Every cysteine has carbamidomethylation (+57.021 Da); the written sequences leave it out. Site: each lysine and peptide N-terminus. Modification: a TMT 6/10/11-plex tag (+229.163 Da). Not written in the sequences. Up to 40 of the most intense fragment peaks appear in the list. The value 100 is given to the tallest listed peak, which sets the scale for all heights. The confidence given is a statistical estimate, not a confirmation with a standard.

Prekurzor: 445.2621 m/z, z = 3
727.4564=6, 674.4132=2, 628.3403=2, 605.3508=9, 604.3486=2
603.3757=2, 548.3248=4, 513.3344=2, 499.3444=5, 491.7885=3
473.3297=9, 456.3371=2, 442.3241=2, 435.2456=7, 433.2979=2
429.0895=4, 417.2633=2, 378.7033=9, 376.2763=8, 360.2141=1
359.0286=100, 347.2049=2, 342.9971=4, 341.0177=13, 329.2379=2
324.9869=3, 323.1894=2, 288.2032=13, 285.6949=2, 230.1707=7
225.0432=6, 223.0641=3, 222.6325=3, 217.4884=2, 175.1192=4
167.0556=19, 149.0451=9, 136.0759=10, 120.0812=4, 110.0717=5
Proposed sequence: VLGIDYPATR
Certainty: probable
Calculated mass: 1332.7604 Da | Precursor mass error: +3.0 ppm | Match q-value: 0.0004 | Protein's organism: Rattus norvegicus | Residues whose order the peaks leave open: I4-D5, A8-T9
Peaks accounted for: Imm-Y 136.0759, whole tag 230.1707, b5 727.4564, b3 499.3444, y1 175.1192, y4²⁺ 222.6325, y3 347.2049, b1 329.2379, b2 442.3241

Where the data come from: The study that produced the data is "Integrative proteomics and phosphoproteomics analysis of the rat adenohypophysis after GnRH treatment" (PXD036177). This one is from Rattus norvegicus. The sample: material: adenohypophysis; multiplexed conditions: negative control and GnRH (gonadorelin) treated. Digestion enzyme: trypsin. The peptide ions were fragmented by HCD; the mass spectrometer was Q Exactive HF.